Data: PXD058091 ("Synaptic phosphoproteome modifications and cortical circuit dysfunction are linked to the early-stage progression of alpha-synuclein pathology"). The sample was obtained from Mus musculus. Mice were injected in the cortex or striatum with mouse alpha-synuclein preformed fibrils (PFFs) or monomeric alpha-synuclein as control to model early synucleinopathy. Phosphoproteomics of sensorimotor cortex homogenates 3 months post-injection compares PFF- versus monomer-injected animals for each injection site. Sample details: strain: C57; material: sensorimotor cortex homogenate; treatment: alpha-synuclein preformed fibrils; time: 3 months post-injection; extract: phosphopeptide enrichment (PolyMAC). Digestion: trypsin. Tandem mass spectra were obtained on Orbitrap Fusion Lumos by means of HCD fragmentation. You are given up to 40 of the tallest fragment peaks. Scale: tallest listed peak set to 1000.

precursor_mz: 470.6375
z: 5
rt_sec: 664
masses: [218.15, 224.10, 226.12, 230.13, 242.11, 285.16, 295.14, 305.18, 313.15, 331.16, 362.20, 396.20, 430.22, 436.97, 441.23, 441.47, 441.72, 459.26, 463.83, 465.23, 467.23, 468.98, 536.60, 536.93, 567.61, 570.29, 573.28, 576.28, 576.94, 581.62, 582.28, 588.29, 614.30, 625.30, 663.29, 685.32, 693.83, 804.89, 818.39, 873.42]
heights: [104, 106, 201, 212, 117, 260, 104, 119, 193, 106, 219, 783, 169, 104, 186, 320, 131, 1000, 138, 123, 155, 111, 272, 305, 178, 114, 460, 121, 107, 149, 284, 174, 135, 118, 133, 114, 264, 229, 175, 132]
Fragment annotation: y2 = 218.15; y3 = 305.18; y4 = 362.20; y5 = 459.26; y5^2 = 230.13; y13^2 = 693.83; y17^3 = 581.62; b16^3 = 588.29; y6-NH3 = 570.29; y6-H2O^2 = 285.16; y13-NH3^2 = 685.32; b3-NH3 = 396.20; b8-NH3 = 818.39; b15-NH3^2 = 804.89; b16-NH3^2 = 873.42; precursor-NH3^5 = 467.23; internal PGS-H2O = 224.10; internal PQ = 226.12; internal PGS = 242.11; internal PGSA = 313.15; internal PQQHGD = 663.29
Suggested sequence: QQRPPGGNKPQQHGDHQPGSAK
Match confidence: fairly high, 90%
Alternatives: none close
Elemental formula: C97H153N37O32; Monoisotopic mass: 2348.1482 Da; Error: +1.2 ppm; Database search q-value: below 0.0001; Protein match: CBP80/20-dependent translation initiation factor (Ctif, Q6PEE2); Species: Mus musculus